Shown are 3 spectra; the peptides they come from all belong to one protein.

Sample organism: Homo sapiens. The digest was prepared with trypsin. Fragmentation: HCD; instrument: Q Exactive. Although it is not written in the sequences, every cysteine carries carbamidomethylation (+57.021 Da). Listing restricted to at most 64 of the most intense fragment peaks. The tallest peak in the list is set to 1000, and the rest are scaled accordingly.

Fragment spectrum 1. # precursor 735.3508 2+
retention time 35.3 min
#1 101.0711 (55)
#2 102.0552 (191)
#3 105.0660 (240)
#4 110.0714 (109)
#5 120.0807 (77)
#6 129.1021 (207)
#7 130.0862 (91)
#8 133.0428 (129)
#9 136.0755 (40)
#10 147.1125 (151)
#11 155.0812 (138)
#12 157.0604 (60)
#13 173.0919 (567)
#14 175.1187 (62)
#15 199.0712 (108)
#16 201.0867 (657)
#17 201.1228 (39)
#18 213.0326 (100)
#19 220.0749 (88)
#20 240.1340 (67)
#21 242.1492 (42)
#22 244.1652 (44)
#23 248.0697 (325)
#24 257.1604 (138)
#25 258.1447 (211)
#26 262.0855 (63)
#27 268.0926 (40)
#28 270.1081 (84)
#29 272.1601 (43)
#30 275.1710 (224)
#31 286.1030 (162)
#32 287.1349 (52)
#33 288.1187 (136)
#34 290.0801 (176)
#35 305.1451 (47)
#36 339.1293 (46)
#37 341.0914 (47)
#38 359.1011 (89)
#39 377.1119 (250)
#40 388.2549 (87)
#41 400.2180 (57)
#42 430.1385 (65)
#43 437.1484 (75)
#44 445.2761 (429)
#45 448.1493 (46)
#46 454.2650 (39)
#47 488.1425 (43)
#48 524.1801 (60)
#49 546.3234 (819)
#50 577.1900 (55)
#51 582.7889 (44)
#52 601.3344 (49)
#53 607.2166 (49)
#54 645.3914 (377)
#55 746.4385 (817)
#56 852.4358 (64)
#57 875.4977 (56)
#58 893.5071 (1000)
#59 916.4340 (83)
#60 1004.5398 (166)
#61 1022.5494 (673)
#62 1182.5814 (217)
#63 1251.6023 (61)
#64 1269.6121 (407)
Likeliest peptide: AESCEFTVTGLQK
Estimated confidence: very strong
Fragment matches: 893.5071 [y8]; 546.3234 [y5]; 746.4385 [y7]; 1022.5494 [y9]; 201.0867 [b2]; 173.0919 [a2]; 445.2761 [y4]; 1269.6121 [y11]; 645.3914 [y6]; 248.0697 [int(SC)]; 377.1119 [int(ESC)]; 275.1710 [y2]; 1182.5814 [y10]; 258.1447 [y2-17]; 129.1021 [y1-18]; 102.0552 [imm(E)]; 290.0801 [int(CE)]; 1004.5398 [y9-18]; 147.1125 [y1]; 257.1604 [y2-18]; 288.1187 [b3]; 133.0428 [imm(C(cam))]; 130.0862 [y1-17]; 359.1011 [int(ESC-18)]; 220.0749 [int(SC-28)]; 388.2549 [y3]; 270.1081 [b3-18]; 120.0807 [imm(F)]; 437.1484 [int(CEF)]; 430.1385 [b4-18]; 262.0855 [int(CE-28)]; 1251.6023 [y11-18]; 524.1801 [int(SCEF)]; 400.2180 [int(TGLQ)]; 875.4977 [y8-18]; 577.1900 [b5]; 101.0711 [imm(Q)]; 448.1493 [b4]; 582.7889 [y10-18(2+)]; 272.1601 [int(TGL)]; 242.1492 [int(LQ)]; 201.1228 [int(TV)]

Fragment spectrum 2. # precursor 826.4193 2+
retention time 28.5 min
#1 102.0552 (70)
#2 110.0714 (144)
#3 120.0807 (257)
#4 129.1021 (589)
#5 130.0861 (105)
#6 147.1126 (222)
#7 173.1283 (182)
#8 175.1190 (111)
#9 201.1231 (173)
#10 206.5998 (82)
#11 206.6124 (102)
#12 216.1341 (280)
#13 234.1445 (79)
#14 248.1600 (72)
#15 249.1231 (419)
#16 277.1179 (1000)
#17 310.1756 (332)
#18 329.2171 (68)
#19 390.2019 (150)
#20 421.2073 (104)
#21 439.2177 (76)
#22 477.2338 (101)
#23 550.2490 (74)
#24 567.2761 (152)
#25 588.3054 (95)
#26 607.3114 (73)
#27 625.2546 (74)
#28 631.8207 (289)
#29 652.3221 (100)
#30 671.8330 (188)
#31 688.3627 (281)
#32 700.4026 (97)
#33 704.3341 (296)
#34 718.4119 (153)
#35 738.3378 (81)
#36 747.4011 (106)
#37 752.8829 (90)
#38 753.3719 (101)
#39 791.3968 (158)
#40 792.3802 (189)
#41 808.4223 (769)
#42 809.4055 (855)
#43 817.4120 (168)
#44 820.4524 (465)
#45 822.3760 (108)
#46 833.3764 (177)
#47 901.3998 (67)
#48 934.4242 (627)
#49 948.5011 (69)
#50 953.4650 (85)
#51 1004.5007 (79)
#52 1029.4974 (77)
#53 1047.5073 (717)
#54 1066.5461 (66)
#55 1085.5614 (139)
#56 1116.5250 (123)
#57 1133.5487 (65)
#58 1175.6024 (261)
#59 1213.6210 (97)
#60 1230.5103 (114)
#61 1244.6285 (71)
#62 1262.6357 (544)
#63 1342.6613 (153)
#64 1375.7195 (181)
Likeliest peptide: FEISKLTEHQEYK
Estimated confidence: very strong
Fragment matches: 277.1179 [b2]; 1047.5073 [y8]; 934.4242 [y7]; 129.1021 [y1-18]; 1262.6357 [y10]; 249.1231 [a2]; 310.1756 [y2]; 704.3341 [y5]; 631.8207 [y10(2+)]; 688.3627 [y11(2+)]; 216.1341 [int(SK)]; 1175.6024 [y9]; 120.0807 [imm(F)]; 147.1126 [y1]; 671.8330 [b11(2+)]; 173.1283 [int(IS-28)]; 1375.7195 [y11]; 833.3764 [y6]; 201.1231 [int(IS)]; 817.4120 [prec-18(2+)]; 718.4119 [b6]; 1342.6613 [b11]; 567.2761 [y4]; 390.2019 [b3]; 110.0714 [imm(H)]; 1085.5614 [b9]; 130.0861 [y1-17]; 421.2073 [y3-18]; 477.2338 [b4]; 753.3719 [b12(2+)]; 1213.6210 [b10]; 700.4026 [b6-18]; 588.3054 [y9(2+)]; 752.8829 [y12(2+)]; 1029.4974 [y8-18]; 439.2177 [y3]; 550.2490 [y4-17]; 607.3114 [b10(2+)]; 1244.6285 [y10-18]; 102.0552 [imm(E)]; 948.5011 [b8]; 329.2171 [int(ISK)]

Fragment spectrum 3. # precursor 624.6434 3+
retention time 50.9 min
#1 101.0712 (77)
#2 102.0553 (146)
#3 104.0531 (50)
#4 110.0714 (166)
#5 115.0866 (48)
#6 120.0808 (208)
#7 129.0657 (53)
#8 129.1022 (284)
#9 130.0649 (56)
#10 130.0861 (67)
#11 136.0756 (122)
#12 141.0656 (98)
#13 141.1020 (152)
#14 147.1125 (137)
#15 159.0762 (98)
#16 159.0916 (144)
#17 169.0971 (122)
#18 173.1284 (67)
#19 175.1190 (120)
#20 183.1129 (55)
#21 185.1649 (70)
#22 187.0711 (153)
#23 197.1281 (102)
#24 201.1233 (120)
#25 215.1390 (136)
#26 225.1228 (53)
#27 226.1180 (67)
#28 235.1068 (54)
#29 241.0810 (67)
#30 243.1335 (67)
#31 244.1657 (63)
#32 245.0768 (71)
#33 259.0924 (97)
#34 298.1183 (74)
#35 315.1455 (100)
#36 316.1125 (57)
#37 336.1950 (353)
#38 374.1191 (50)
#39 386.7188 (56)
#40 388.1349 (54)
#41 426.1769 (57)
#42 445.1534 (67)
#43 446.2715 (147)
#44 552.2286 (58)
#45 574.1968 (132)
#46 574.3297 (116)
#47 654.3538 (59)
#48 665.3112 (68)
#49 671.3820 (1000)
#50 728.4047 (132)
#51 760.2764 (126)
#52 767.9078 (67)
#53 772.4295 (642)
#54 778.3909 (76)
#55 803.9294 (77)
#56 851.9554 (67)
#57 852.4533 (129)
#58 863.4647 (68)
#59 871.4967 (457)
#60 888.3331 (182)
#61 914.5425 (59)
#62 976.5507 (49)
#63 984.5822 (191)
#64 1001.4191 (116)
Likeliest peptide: ADEEEWQIVTPQTGLR
Estimated confidence: very strong
Fragment matches: 671.3820 [y6]; 772.4295 [y7]; 871.4967 [y8]; 336.1950 [y6(2+)]; 984.5822 [y9]; 888.3331 [b7]; 187.0711 [b2]; 446.2715 [y4]; 102.0553 [imm(E)]; 159.0916 [imm(W)]; 574.1968 [b5]; 760.2764 [b6]; 175.1190 [y1]; 201.1233 [int(VT)]; 574.3297 [y5]; 1001.4191 [b8]; 315.1455 [int(WQ)]; 159.0762 [a2]; 259.0924 [int(EE)]; 101.0712 [imm(Q)]; 245.0768 [int(DE)]; 226.1180 [int(PQ)]; 241.0810 [int(EE-18)]; 445.1534 [b4]; 173.1284 [int(VT-28)]; 654.3538 [y6-17]; 316.1125 [b3]; 386.7188 [y7(2+)]; 183.1129 [int(VT-18)]; 388.1349 [int(EEE)]; 374.1191 [int(DEE)]

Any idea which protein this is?
Titin (TTN, Q8WZ42).